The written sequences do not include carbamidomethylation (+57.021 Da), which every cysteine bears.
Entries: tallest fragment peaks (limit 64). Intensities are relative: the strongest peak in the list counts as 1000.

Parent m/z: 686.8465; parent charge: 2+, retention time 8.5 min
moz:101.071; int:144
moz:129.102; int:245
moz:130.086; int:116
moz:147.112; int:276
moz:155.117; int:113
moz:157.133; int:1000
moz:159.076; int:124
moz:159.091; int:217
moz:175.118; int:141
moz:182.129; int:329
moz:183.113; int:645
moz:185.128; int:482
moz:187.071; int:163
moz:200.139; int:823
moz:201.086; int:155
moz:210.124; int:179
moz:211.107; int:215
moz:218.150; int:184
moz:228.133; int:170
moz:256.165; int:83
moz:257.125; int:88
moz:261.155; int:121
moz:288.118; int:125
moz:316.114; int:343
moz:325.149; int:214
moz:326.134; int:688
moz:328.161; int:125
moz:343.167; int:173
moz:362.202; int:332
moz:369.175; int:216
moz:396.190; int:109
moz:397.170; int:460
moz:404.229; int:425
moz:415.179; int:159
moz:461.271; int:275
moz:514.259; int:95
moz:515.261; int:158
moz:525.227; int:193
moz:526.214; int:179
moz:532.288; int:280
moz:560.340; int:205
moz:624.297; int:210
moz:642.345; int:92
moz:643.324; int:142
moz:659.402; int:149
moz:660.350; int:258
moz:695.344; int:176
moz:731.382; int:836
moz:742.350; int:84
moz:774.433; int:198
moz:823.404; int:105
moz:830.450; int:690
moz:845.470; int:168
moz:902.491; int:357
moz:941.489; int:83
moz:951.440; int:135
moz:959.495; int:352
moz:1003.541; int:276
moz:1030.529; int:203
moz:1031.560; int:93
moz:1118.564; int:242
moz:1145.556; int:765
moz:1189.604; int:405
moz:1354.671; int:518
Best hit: QVDAEVAQQWAK (prob. 0.99)
Chemical formula: C60H93N17O20
Theoretical neutral mass: 1371.6783 Da
Bond coverage: 10 of 11
Precursor neutral mass: 1371.678 Da
Residues the ladder does not order: Q1-V2
Interpreted peaks: 101.071 (a1); 129.102 (y1-H2O); 130.086 (y1-NH3); 147.112 (y1); 159.076 (internal DA-CO); 159.091 (imm W); 187.071 (internal DA); 200.139 (a2); 201.086 (internal AE); 210.124 (b2-H2O); 211.107 (b2-NH3); 218.150 (y2); 228.133 (b2); 257.125 (internal QQ); 316.114 (internal DAE); 325.149 (b3-H2O); 326.134 (b3-NH3); 328.161 (internal AQQ); 396.190 (b4-H2O); 397.170 (b4-NH3); 404.229 (y3); 415.179 (internal VDAE); 515.261 (y4-NH3); 525.227 (b5-H2O); 526.214 (b5-NH3); 532.288 (y4); 624.297 (b6-H2O); 643.324 (y5-NH3); 660.350 (y5); 731.382 (y6); 830.450 (y7); 941.489 (y8-H2O); 959.495 (y8); 1030.529 (y9); 1145.556 (y10)

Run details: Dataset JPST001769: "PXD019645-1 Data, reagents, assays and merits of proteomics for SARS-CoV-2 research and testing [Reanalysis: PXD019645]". Proteins were cut into peptides with trypsin. Note that the instrument was Orbitrap Fusion Lumos.